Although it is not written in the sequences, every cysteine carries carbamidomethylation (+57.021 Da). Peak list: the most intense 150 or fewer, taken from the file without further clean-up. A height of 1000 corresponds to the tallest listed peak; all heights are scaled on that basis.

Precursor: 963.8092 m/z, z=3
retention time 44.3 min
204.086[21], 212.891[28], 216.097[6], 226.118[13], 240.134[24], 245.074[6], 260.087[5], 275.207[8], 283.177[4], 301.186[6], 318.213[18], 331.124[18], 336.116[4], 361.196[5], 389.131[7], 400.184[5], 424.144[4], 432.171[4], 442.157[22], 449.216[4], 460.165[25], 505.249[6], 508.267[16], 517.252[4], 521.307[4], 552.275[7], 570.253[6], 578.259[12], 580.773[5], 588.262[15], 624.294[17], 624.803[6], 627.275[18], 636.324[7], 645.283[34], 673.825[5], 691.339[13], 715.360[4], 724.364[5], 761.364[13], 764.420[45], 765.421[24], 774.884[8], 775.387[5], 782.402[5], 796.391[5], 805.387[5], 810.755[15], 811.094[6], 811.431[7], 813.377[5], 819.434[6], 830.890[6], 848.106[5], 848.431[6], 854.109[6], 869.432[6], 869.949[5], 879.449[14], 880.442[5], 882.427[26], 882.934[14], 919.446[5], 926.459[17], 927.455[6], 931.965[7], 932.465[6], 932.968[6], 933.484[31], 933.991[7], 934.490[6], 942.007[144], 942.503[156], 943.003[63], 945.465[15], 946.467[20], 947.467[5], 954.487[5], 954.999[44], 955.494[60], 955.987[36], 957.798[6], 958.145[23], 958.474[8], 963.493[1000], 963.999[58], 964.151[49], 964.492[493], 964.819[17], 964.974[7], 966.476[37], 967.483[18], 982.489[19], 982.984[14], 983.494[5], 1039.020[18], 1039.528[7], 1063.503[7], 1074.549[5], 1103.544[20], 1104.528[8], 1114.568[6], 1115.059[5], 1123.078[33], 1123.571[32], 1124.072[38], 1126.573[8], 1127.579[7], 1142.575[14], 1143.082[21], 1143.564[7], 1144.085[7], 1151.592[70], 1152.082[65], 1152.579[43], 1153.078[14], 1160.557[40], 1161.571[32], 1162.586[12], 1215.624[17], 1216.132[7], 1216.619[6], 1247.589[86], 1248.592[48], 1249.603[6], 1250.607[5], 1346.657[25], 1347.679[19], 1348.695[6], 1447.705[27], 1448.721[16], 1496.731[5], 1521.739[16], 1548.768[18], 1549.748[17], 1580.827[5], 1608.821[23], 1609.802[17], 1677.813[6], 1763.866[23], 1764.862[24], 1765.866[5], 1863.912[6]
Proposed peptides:
* ASGDEKGPALTVSQTTVSGHSDKQFWR [0.99]
Elemental formula: C124H193N37O43 | Explained intensity: 30% | Cleavages seen: 22 of 26 | Protein's organism: Dreissena polymorpha
Assignments: 361.196 y2 +WR; 508.267 y3 +F; 636.324 y4 +Q; 764.420 y5 +K; 879.449 y6 +D; 966.476 y7 +S; 1103.544 y8 +H; 552.275 y8^2; 1160.557 y9 +G; 580.773 y9^2; 1247.589 y10 +S; 624.294 y10^2; 1346.657 y11 +V; 673.825 y11^2; 1447.705 y12 +T; 724.364 y12^2; 1548.768 y13 +T; 774.884 y13^2; 1763.866 y15 +SQ; 882.427 y15^2; 931.965 y16^2 +V; 982.489 y17^2 +T; 1039.020 y18^2 +L; 1074.549 y19^2 +A; 1123.078 y20^2 +P; 1151.592 y21^2 +G; 1215.624 y22^2 +K; 216.097 b3 +ASG; 331.124 b4 +D; 460.165 b5 +E; 588.262 b6 +K; 645.283 b7 +G; 813.377 b9 +PA; 926.459 b10 +L; 1126.573 b12 +TV; 1063.503 b22^2; 715.360 y12-H2O^2; 1114.568 y20-NH3^2; 1142.575 y21-H2O^2; 442.157 b5-H2O; 570.253 b6-H2O; 627.275 b7-H2O; 505.249 b11-H2O^2; 432.171 a5; 957.798 parent-H2O^3; 958.145 parent-NH3^3; 226.118 int GPA; 245.074 int DE; 260.087 int SGD; 283.177 int KGP; 389.131 int SGDE; 765.421 y5 13C; 775.387 y13^2 13C; 882.934 y15^2 13C; 927.455 b10 13C; 932.465 y16^2 13C; 932.968 y16^2 13C2; 958.474 parent-NH3^3 13C; 967.483 y7 13C; 982.984 y17^2 13C; 983.494 y17^2 13C2; 1039.528 y18^2 13C; 1123.571 y20^2 13C; 1124.072 y20^2 13C2; 1127.579 b12 13C; 1143.082 y21-H2O^2 13C; 1216.132 y22^2 13C; 1248.592 y10 13C; 1249.603 y10 13C2; 1250.607 y10 13C3; 1764.862 y15 13C; 1765.866 y15 13C2

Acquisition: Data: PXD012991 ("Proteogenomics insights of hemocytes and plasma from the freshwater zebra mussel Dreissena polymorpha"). This one is from Dreissena polymorpha. enzyme=trypsin. Instrument for these spectra: Q Exactive.